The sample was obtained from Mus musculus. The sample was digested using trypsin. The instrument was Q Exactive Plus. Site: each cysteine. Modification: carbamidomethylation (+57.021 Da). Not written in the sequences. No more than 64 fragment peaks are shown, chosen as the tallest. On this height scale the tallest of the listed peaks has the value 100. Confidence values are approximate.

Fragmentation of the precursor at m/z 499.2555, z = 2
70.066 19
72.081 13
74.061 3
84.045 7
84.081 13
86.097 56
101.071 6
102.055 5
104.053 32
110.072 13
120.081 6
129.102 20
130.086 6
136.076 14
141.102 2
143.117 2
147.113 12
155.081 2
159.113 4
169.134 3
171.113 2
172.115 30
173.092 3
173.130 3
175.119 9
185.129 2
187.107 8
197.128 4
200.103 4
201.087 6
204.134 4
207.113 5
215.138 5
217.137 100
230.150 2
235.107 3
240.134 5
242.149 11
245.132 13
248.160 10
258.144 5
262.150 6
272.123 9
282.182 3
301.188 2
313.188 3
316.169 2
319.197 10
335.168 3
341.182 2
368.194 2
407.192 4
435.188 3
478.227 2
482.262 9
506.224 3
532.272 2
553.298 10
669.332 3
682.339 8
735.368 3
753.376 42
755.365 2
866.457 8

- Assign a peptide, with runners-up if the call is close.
  MIAEAYATK
How sure: confident
Alternative assignments: none found

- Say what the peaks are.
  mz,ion
74.061,immonium T
84.045,immonium E-H2O
84.081,immonium K-NH3
86.097,immonium L/I
102.055,immonium E
104.053,immonium M
129.102,y1-H2O
130.086,y1-NH3
136.076,immonium Y
147.113,y1
155.081,int. AT-H2O
173.092,int. AT
185.129,int. IA
201.087,int. AE
207.113,int. AY-CO
217.137,a2
230.150,y2-H2O
235.107,int. AY
245.132,b2
248.160,y2
272.123,int. AEA
301.188,y3-H2O
316.169,b3
319.197,y3
407.192,int. AYAT
435.188,int. AEAY
482.262,y4
553.298,y5
682.339,y6
735.368,y7-H2O
753.376,y7
866.457,y8

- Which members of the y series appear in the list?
  y1, y2, y3, y4, y5, y6, y7 and y8.

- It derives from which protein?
  Tetratricopeptide repeat protein 7B (Ttc7b, E9Q6P5), residues 140 to 148.

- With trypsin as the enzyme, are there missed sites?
  Zero missed sites.

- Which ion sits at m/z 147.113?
  The signal at m/z 147.113 corresponds to y1, namely the last residue (K), charge 1+.